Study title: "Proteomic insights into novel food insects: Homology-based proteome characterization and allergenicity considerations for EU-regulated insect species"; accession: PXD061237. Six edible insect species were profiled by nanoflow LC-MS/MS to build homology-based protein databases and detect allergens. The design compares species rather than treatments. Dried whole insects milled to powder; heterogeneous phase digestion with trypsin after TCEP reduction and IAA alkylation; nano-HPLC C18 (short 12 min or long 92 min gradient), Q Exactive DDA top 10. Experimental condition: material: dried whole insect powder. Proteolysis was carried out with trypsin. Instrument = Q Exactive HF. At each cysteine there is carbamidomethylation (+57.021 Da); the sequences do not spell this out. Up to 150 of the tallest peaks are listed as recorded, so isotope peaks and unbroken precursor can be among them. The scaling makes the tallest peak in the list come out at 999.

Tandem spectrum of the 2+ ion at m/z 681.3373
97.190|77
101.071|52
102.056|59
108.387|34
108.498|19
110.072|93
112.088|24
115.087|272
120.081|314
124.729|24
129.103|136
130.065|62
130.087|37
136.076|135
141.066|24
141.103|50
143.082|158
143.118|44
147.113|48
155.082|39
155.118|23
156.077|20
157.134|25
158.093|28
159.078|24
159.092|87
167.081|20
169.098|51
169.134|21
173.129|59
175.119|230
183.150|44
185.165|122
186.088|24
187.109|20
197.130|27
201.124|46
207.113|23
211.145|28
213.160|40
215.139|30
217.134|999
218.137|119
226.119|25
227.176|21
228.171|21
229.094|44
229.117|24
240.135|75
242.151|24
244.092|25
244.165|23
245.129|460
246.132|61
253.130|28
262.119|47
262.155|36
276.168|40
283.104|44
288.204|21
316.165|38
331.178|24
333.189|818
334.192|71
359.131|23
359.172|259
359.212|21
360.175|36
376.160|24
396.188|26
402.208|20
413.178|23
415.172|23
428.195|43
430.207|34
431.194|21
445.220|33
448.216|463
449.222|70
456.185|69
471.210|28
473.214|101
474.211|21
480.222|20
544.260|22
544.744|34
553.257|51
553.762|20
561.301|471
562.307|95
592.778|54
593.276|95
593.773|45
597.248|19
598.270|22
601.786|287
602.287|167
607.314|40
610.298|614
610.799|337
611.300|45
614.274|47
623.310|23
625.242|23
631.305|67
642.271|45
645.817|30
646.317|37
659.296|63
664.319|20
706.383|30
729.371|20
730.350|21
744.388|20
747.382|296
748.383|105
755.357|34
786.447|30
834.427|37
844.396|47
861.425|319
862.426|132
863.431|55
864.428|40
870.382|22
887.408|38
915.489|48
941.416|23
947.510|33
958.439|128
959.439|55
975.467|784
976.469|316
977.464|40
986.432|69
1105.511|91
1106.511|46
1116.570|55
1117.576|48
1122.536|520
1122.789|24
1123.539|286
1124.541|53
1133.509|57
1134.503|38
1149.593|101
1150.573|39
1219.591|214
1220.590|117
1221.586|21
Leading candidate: AAPFNNWLDGTR
Chance of being right: 99%
Modified residues: none
Error: +5.6 ppm
Cleavages seen: 11 of 11
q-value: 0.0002
Precursor neutral mass: 1360.660 Da
Fragment matches: 112.088 = Imm-R-NH3 | 115.087 = a_2 | 120.081 = Imm-F | 141.066 = internal-GT-H2O | 141.103 = internal-AP-CO | 143.082 = b_2 | 158.093 = y_1-NH3 | 159.078 = internal-GT | 159.092 = Imm-W | 169.098 = internal-AP | 175.119 = y_1 | 201.124 = internal-LD-CO | 217.134 = internal-PF-CO | 218.137 = internal-PF-CO isotope | 229.094 = internal-NN | 229.117 = internal-LD | 240.135 = b_3 | 245.129 = internal-PF | 246.132 = internal-PF isotope | 262.119 = internal-FN | 276.168 = y_2 | 316.165 = y_3-NH3 | 333.189 = y_3 | 334.192 = y_3 isotope | 359.172 = internal-PFN | 360.175 = internal-PFN isotope | 376.160 = internal-FNN | 415.172 = internal-NNW | 430.207 = y_4-H2O | 431.194 = y_4-NH3 | 448.216 = y_4 | 449.222 = y_4 isotope | 473.214 = internal-PFNN | 553.257 = y_9-NH3 2+ | 553.762 = y_9-NH3 2+ isotope | 561.301 = y_5 | 562.307 = y_5 isotope | 598.270 = b_6-NH3 | 601.786 = y_10-NH3 2+ | 602.287 = y_10-NH3 2+ isotope | 610.298 = y_10 2+ | 610.799 = y_10 2+ isotope | 611.300 = y_10 2+ 2nd isotope | 645.817 = y_11 2+ | 646.317 = y_11 2+ isotope | 659.296 = internal-PFNNW | 729.371 = y_6-H2O | 730.350 = y_6-NH3 | 747.382 = y_6 | 748.383 = y_6 isotope | 844.396 = y_7-NH3 | 861.425 = y_7 | 862.426 = y_7 isotope | 863.431 = y_7 2nd isotope | 864.428 = y_7 3rd isotope | 958.439 = y_8-NH3 | 959.439 = y_8-NH3 isotope | 975.467 = y_8 | 976.469 = y_8 isotope | 977.464 = y_8 2nd isotope | 1105.511 = y_9-NH3 | 1106.511 = y_9-NH3 isotope | 1122.536 = y_9 | 1123.539 = y_9 isotope | 1124.541 = y_9 2nd isotope | 1219.591 = y_10 | 1220.590 = y_10 isotope | 1221.586 = y_10 2nd isotope